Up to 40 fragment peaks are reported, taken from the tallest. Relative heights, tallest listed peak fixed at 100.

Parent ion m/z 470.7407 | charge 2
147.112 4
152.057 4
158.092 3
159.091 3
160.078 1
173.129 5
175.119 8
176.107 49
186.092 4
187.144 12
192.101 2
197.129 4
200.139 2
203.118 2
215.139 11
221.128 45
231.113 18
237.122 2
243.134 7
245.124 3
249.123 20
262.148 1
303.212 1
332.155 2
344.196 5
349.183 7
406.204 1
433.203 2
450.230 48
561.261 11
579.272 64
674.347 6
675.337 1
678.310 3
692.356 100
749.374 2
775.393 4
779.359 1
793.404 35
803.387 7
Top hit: FTLETSSR
Assignment confidence: 99%
PTMs: none | Chemical formula: C40H65N11O15 | Theoretical neutral mass: 939.4662 Da | Precursor mass error: +0.7 ppm | Protein's organism: Caenorhabditis elegans | Observed mass: 939.467 Da
Labelled peaks:
158.092: y1-17
175.119: y1
187.144: int. TL-28
197.129: int. TL-18
215.139: int. TL
221.128: a2
231.113: b2-18
243.134: int. LE
245.124: y2-17
249.123: b2
262.148: y2
332.155: y3-17
344.196: b3-18
349.183: y3
433.203: y4-17
450.230: y4
561.261: y5-18
579.272: y5
674.347: y6-18
675.337: y6-17
692.356: y6
775.393: y7-18
793.404: y7

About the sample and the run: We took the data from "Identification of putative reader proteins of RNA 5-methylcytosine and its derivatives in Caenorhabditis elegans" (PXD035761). The analysed material came from Caenorhabditis elegans. Recorded for this sample: material: whole worm lysate, RNA bait pulldown; time: gravid adult; medium: NGM plates with E. coli HB101. The digest was prepared with trypsin. Data acquired on Q Exactive. Fragment m/z values are singly charged equivalents where a charge could be assigned, and as recorded otherwise.